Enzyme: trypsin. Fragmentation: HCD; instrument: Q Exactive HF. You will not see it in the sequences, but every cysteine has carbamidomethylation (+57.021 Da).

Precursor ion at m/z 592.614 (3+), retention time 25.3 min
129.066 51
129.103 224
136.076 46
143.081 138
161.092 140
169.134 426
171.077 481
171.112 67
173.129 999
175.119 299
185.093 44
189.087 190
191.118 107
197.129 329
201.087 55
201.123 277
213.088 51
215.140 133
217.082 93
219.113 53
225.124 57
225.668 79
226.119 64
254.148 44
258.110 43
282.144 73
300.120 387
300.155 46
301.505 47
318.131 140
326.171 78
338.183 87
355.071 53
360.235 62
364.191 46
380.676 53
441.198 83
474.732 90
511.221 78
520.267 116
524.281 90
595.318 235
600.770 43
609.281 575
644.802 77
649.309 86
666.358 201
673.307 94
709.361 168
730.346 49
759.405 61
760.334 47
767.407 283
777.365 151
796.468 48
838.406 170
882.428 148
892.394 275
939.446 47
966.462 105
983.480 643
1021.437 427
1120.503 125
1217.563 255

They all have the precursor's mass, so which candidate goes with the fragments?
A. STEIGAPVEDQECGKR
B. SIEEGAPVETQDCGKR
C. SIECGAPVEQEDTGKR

Result: A, STEIGAPVEDQECGKR. Counting the matched b and y ions gives 15 for A, 4 for B and 3 for C.

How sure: almost certain
Fragment matches: 161.092 -> a2, 171.077 -> b2-H2O, 175.119 -> y1, 189.087 -> b2, 226.119 -> int GAP, 282.144 -> int EIG-H2O, 300.120 -> b3-H2O, 300.155 -> int EIG, 318.131 -> b3, 326.171 -> int PVE, 360.235 -> y3, 380.676 -> y6-NH3^2, 441.198 -> int PVED, 511.221 -> y8^2, 520.267 -> y4, 600.770 -> y10-NH3^2, 609.281 -> y10^2, 644.802 -> y11^2, 649.309 -> y5, 673.307 -> y12^2, 760.334 -> y6-NH3, 777.365 -> y6, 892.394 -> y7, 1021.437 -> y8, 1120.503 -> y9, 1217.563 -> y10
Likely co-fragmented peptide: TVTDTAGTVYR, 2+, precursor 592.30. Ions: 201.123 -> b2, 338.183 -> y2, 595.318 -> y5, 666.358 -> y6, 767.407 -> y7, 882.428 -> y8, 983.480 -> y9